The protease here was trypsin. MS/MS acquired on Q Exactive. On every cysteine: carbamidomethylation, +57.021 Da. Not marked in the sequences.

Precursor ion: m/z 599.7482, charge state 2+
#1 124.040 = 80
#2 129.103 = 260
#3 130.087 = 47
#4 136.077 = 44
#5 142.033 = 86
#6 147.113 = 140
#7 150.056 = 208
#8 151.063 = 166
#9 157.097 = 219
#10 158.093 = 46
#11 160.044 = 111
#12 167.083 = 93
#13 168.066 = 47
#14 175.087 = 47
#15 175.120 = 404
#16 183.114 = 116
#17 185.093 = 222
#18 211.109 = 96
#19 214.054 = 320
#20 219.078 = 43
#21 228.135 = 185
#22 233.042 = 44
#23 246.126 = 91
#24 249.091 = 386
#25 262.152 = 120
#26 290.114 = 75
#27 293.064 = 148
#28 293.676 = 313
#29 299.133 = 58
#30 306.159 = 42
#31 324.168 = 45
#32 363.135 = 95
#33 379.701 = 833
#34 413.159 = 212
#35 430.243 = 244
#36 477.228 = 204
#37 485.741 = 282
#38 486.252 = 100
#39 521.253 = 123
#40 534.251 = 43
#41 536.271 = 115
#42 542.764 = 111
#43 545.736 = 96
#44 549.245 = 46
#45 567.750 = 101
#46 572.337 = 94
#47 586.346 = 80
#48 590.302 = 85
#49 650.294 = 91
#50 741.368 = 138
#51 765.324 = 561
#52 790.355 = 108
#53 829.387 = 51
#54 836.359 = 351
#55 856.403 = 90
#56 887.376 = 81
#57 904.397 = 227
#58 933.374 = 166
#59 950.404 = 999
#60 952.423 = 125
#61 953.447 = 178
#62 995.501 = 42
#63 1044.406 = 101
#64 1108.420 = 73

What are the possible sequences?
TM(+15.99)NAS(+27.99)ECVSR (prob. 0.90)

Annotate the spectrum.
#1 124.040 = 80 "n/a"
#2 129.103 = 260 "n/a"
#3 130.087 = 47 "n/a"
#4 136.077 = 44 "n/a"
#5 142.033 = 86 "n/a"
#6 147.113 = 140 "n/a"
#7 150.056 = 208 "n/a"
#8 151.063 = 166 "n/a"
#9 157.097 = 219 "n/a"
#10 158.093 = 46 "y1-NH3"
#11 160.044 = 111 "n/a"
#12 167.083 = 93 "n/a"
#13 168.066 = 47 "n/a"
#14 175.087 = 47 "n/a"
#15 175.120 = 404 "y1"
#16 183.114 = 116 "n/a"
#17 185.093 = 222 "b2-CH4SO"
#18 211.109 = 96 "n/a"
#19 214.054 = 320 "n/a"
#20 219.078 = 43 "n/a"
#21 228.135 = 185 "n/a"
#22 233.042 = 44 "n/a"
#23 246.126 = 91 "n/a"
#24 249.091 = 386 "b2"
#25 262.152 = 120 "y2"
#26 290.114 = 75 "n/a"
#27 293.064 = 148 "n/a"
#28 293.676 = 313 "n/a"
#29 299.133 = 58 "n/a"
#30 306.159 = 42 "n/a"
#31 324.168 = 45 "n/a"
#32 363.135 = 95 "b3"
#33 379.701 = 833 "n/a"
#34 413.159 = 212 "n/a"
#35 430.243 = 244 "n/a"
#36 477.228 = 204 "n/a"
#37 485.741 = 282 "n/a"
#38 486.252 = 100 "n/a"
#39 521.253 = 123 "y4"
#40 534.251 = 43 "n/a"
#41 536.271 = 115 "n/a"
#42 542.764 = 111 "n/a"
#43 545.736 = 96 "n/a"
#44 549.245 = 46 "n/a"
#45 567.750 = 101 "precursor-CH4SO^2"
#46 572.337 = 94 "n/a"
#47 586.346 = 80 "n/a"
#48 590.302 = 85 "n/a"
#49 650.294 = 91 "y5"
#50 741.368 = 138 "n/a"
#51 765.324 = 561 "y6"
#52 790.355 = 108 "n/a"
#53 829.387 = 51 "n/a"
#54 836.359 = 351 "y7"
#55 856.403 = 90 "n/a"
#56 887.376 = 81 "n/a"
#57 904.397 = 227 "n/a"
#58 933.374 = 166 "y8-NH3"
#59 950.404 = 999 "y8"
#60 952.423 = 125 "n/a"
#61 953.447 = 178 "n/a"
#62 995.501 = 42 "n/a"
#63 1044.406 = 101 "n/a"
#64 1108.420 = 73 "n/a"

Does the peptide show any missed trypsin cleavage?
None were missed.

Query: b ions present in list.
b2 and b3.